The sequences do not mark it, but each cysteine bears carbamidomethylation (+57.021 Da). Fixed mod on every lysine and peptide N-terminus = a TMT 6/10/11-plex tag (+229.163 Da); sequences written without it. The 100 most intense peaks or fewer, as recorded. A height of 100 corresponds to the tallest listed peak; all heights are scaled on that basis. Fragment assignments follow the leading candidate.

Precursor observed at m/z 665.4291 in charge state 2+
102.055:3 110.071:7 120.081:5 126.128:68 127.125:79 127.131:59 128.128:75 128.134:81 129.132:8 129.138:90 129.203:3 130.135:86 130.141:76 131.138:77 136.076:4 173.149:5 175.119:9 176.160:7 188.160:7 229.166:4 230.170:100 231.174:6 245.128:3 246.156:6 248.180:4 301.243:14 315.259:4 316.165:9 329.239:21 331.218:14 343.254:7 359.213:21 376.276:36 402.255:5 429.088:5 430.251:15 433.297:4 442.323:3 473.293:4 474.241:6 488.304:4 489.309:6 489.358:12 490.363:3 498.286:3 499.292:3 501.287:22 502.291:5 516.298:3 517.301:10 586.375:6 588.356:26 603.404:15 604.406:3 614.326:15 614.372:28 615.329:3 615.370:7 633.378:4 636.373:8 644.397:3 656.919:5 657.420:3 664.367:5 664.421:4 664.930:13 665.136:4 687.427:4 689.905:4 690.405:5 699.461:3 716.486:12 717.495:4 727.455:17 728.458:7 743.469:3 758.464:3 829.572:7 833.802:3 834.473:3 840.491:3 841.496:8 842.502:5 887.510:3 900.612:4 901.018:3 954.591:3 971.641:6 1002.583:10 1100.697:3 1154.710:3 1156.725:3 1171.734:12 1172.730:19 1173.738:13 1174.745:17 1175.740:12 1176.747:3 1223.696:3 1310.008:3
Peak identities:
376.276 y1 +K
489.358 y2 +L
603.404 y3 +N
716.486 y4 +L
829.572 y5 +L
900.612 y6 +A
971.641 y7 +A
359.213 b1 +E
430.251 b2 +A
501.287 b3 +A
614.372 b4 +L
727.455 b5 +L
841.496 b6 +N
954.591 b7 +L
586.375 y3-NH3
699.461 y4-NH3
331.218 a1
402.255 a2
473.293 a3
656.919 parent-NH3++
102.055 imm E
230.170 intact tag
126.128 tag reporter
127.125 tag reporter
127.131 tag reporter
128.128 tag reporter
128.134 tag reporter
129.132 tag reporter
129.138 tag reporter
130.135 tag reporter
130.141 tag reporter
131.138 tag reporter
231.174 intact tag iso1
490.363 y2 iso1
502.291 b3 iso1
604.406 y3 iso1
615.370 b4 iso1
657.420 parent-NH3++ iso1
717.495 y4 iso1
728.458 b5 iso1
842.502 b6 iso1
Leading candidate: EAALLNLK
Confidence: 0.99
Modified residues: only the fixed ones; Calculated monoisotopic mass: 1328.8433 Da; Error: +0.2 ppm; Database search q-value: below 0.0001; Source protein: Large ribosomal subunit protein mL44 (Mrpl44, A6JW80); Organism: Rattus norvegicus; Observed mass: 1328.844 Da; Stretches of unproven order: none

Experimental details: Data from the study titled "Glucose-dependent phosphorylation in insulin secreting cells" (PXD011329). Taxonomy: Rattus norvegicus. Sample details: strain: INS-1E; material: cell lysate; medium: Krebs-Ringer bicarbonate HEPES buffer; multiplexed conditions: high glucose 16.7 mM and low glucose 2.5 mM at 5, 30 and 60 min. Proteins were cut into peptides with trypsin. The spectra were recorded on LTQ Orbitrap Elite.